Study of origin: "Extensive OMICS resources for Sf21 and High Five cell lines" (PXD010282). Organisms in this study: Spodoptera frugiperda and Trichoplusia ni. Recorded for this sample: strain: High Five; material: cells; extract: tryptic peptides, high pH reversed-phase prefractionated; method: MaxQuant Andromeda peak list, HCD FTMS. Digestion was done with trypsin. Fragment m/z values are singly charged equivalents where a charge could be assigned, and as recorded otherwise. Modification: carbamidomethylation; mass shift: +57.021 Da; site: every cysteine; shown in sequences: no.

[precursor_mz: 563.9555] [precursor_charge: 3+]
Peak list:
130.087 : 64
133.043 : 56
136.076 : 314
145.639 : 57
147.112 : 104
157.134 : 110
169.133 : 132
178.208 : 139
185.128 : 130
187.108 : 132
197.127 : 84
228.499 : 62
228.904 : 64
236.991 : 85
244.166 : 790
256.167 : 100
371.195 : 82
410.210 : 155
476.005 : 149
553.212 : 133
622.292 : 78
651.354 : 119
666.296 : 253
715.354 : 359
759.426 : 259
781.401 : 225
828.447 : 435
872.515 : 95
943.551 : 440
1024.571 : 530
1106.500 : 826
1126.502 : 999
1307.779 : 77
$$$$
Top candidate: TGAYCIPVLEQVDPK
Probability: 0.90
Could also be: none found
Mods: only the fixed ones | Calculated monoisotopic mass: 1688.8444 Da | Error: +0.2 ppm | Share of listed intensity explained: 41% | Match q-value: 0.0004 | Measured neutral mass: 1688.845 Da | Order not shown by the fragments: T1-C5, P7-V8, E10-D13
Peak annotations:
130.087: y1-NH3
133.043: immonium C(cam)
136.076: immonium Y
147.112: y1
244.166: y2
371.195: int LEQ
553.212: b5
666.296: b6
715.354: y6
828.447: y7
1024.571: y9